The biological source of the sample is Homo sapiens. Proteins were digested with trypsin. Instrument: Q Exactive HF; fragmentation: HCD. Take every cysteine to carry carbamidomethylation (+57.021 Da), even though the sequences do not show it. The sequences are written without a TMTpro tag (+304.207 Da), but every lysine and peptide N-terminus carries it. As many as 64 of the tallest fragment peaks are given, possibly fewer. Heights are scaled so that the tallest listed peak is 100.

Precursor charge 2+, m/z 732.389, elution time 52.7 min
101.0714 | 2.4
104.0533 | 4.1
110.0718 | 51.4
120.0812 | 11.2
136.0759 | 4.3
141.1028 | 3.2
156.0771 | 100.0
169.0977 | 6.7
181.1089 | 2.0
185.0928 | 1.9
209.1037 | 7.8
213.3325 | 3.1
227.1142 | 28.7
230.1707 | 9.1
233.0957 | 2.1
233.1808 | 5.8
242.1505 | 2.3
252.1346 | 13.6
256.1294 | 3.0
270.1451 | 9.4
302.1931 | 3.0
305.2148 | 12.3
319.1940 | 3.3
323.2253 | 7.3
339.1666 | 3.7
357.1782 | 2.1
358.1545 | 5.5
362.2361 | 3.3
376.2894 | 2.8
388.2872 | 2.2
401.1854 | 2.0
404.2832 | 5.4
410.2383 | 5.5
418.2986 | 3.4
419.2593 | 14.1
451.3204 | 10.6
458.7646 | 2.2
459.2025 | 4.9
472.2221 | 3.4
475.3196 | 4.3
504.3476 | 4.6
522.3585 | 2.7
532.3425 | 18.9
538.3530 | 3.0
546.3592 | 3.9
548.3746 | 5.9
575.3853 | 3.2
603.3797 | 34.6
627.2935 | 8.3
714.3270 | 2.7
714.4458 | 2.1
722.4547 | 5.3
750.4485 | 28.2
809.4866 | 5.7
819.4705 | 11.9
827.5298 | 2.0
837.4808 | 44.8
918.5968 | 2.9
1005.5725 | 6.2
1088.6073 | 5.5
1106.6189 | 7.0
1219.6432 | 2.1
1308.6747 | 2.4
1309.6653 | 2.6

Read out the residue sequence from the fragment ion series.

Precursor m/z = 732.389, charge = 2+, neutral mass = 1462.763 Da.

Reading from the C-terminal end, the y series starts at water plus a proton (19.018):
y1 156.0771: +137.0593 = H
y2 227.1142: +71.0371 = A
y3 358.1545: +131.0403 = M
y4 459.2025: +101.0480 = T
y6 627.2935: +168.0910 = maybe A + P; order not shown
y7 714.3270: +87.0335 = S
The whole peptide (MH+) lies 749.44 above the last y ion, matching unidentified residues

b ladder from the N-terminus, baseline proton = 1.007:
b1 419.2593: +418.2520 = N with the terminal +304.21
b2 532.3425: +113.0832 = L/I
b3 603.3797: +71.0372 = A
b4 750.4485: +147.0688 = F
b5 837.4808: +87.0323 = S
b7 1005.5725: +168.0917 = maybe A + P; order not shown
b8 1106.6189: +101.0464 = T
Gap from the last b ion to MH+ - H2O: 339.14 = unidentified residues

The steps fix NLAFS[168.0917]TMAH, where a mass stands for residues that they leave open. Mass does not tell L from I, so L stands for either.

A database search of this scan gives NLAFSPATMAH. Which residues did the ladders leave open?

168.0917 = PA (calculated 168.090)
Peptide mass: 1462.756 Da (calculated).

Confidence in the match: firm, 99%
What each peak is:
- 156.0771: y1
- 227.1142: y2
- 358.1545: y3
- 459.2025: y4
- 627.2935: y6
- 714.3270: y7
- 419.2593: b1
- 532.3425: b2
- 603.3797: b3
- 750.4485: b4
- 837.4808: b5
- 1005.5725: b7
- 1106.6189: b8
- 209.1037: y2-H2O
- 819.4705: b5-H2O
- 1088.6073: b8-H2O
- 1219.6432: b9-H2O
- 504.3476: a2
- 575.3853: a3
- 722.4547: a4
- 809.4866: a5
- 141.1028: int PA-CO
- 169.0977: int PA
- 185.0928: int SP
- 233.0957: int TM
- 252.1346: int PAT-H2O
- 256.1294: int SPA
- 270.1451: int PAT
- 357.1782: int SPAT
- 401.1854: int PATM
- 472.2221: int PATMA
- 104.0533: M immonium
- 110.0718: H immonium
- 120.0812: F immonium
- 305.2148: intact tag